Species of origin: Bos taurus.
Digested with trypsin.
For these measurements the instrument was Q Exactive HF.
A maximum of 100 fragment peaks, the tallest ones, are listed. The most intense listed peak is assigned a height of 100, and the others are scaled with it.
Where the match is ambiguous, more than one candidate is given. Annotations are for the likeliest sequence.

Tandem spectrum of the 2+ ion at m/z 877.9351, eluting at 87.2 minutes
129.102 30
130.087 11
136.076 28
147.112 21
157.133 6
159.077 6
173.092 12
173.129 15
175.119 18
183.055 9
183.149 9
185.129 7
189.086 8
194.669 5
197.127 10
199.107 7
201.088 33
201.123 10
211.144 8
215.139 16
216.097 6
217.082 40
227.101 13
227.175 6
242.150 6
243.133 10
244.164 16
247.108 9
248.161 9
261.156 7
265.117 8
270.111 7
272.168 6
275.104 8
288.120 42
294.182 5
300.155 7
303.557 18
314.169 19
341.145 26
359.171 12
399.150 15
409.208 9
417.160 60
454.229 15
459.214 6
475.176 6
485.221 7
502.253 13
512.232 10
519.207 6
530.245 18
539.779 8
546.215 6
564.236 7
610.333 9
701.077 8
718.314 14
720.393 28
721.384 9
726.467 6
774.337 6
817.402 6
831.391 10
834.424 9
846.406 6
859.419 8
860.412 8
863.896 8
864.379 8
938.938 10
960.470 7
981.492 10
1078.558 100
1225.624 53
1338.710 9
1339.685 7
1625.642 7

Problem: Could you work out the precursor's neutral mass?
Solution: 1753.856 Da, obtained as 2 × (m/z − 1.00728).

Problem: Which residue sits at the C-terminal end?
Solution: Lysine, symbol K.

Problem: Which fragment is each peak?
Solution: [(147.112, "y(1)"), (248.161, "y(2)"), (720.393, "y(6)"), (981.492, "y(8)"), (1078.558, "y(9)"), (539.779, "y(9)²⁺"), (1225.624, "y(10)"), (1338.710, "y(11)"), (217.082, "b(2)"), (288.120, "b(3)"), (417.160, "b(4)"), (530.245, "b(5)"), (129.102, "y(1)-H2O"), (130.087, "y(1)-NH3"), (817.402, "y(7)-NH3"), (409.208, "y(7)-NH3²⁺"), (270.111, "b(3)-H2O"), (399.150, "b(4)-H2O"), (512.232, "b(5)-H2O"), (189.086, "a(2)"), (502.253, "a(5)"), (173.092, "int(EA-CO)"), (197.127, "int(LT-H2O)"), (201.088, "int(EA)"), (215.139, "int(LT)"), (243.133, "int(EI)"), (314.169, "int(AEI)"), (359.171, "int(PFN)"), (718.314, "int(PFNPFD)")]

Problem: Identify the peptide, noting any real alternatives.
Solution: SEAEIFPFNPFDLTK
Confidence: 0.99

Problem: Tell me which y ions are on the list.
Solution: y1, y2, y6, y8, y9, y10 and y11.

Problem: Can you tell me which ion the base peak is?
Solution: Ion: y(9). m/z: 1078.558. Corresponds to the last 9 residues (PFNPFDLTK), charge 1+.

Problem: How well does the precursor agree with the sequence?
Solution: Since the calculated m/z is 877.9354, the error works out to -0.4 ppm.

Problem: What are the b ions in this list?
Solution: b2, b3, b4 and b5.